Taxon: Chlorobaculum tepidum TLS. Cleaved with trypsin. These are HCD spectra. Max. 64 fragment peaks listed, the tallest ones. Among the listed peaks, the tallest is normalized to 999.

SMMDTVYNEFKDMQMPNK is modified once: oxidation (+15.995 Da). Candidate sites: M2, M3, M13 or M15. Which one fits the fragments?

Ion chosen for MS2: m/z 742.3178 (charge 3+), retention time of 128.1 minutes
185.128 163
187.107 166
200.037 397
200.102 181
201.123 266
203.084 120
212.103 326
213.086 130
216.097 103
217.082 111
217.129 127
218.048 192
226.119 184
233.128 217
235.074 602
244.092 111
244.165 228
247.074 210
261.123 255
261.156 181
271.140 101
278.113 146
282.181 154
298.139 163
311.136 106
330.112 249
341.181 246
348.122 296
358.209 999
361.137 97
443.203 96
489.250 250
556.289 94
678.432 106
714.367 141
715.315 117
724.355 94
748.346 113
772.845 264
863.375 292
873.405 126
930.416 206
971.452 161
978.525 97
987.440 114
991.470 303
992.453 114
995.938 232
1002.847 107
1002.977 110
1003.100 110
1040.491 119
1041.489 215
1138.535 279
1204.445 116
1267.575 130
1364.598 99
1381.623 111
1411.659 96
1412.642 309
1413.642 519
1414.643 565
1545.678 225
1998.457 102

The site that agrees with b2 at 235.074 and y16^2 at 995.938 is M2 and not M3. b2 at 235.074, y7 at 863.375 and y8 at 991.470 will fit M2 but will not fit M13. The signal assigned to b2 at 235.074, y7 at 863.375 and y8 at 991.470 is compatible with M2 and not with M15. Localized to M2: SM[+15.9949]MDTVYNEFKDMQMPNK.

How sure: 99%
Annotation: [(261.156, "y2"), (358.209, "y3"), (489.250, "y4"), (748.346, "y6"), (863.375, "y7"), (991.470, "y8"), (1138.535, "y9"), (1267.575, "y10"), (1381.623, "y11"), (772.845, "y12^2"), (930.416, "y15^2"), (995.938, "y16^2"), (235.074, "b2"), (341.181, "y3-17"), (1364.598, "y11-17"), (330.112, "internal-MDT-18"), (348.122, "internal-MDT")]